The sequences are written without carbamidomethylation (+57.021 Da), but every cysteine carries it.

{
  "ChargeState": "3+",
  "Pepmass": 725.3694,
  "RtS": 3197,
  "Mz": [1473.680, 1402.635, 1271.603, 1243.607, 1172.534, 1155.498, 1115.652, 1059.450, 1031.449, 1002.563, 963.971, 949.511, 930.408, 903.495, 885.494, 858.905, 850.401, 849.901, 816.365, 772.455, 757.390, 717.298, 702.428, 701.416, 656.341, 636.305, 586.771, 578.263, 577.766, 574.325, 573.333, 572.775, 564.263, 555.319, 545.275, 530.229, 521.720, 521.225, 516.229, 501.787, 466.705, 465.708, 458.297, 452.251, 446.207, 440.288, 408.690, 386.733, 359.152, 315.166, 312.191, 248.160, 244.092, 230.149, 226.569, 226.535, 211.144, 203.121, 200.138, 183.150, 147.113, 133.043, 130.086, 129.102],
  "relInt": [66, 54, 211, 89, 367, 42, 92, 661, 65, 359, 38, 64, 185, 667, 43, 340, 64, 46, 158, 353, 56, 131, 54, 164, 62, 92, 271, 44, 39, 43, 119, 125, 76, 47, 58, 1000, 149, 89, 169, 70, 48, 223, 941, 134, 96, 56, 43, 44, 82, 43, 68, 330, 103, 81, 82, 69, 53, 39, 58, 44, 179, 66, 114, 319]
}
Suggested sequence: CPSRTDVNELVMAKDPLTK (very high, 99%)
Formula: C91H156N26O31S2
Cleavages seen: 11 of 18
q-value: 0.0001
Taxon: Fervidobacterium pennivorans
Measured neutral mass: 2173.086 Da
Order not shown by the fragments: C1-D6, K14-D15, P16-L17
Explained peaks:
147.11,y1
248.16,y2
458.30,y4
701.42,y6
772.46,y7
386.73,y7 2+
903.50,y8
452.25,y8 2+
1002.56,y9
501.79,y9 2+
1115.65,y10
717.30,b6
359.15,b6 2+
816.37,b7
408.69,b7 2+
930.41,b8
465.71,b8 2+
1059.45,b9
530.23,b9 2+
1172.53,b10
586.77,b10 2+
1271.60,b11
636.31,b11 2+
1402.64,b12
1473.68,b13
858.91,b15 2+
963.97,b17 2+
129.10,y1-H2O
130.09,y1-NH3
230.15,y2-H2O
440.29,y4-H2O
521.23,b9-H2O 2+
521.72,b9-NH3 2+
1155.50,b10-NH3
577.77,b10-H2O 2+
578.26,b10-NH3 2+
849.90,b15-H2O 2+
133.04,a1
1031.45,a9
1243.61,a11
183.15,internal-PL-CO
200.14,internal-AK
211.14,internal-PL
244.09,internal-NE
312.19,internal-PLT
315.17,internal-AKD
446.21,internal-MAKD
850.40,b15-H2O 2+ isotope

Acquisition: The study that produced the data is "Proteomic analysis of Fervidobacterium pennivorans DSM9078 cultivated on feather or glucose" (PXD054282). The material is from Fervidobacterium pennivorans DSM 9078. The sample: strain: DSM 9078; genome: CP003260. For digestion, trypsin was used. The measurements were made on Orbitrap Exploris 480.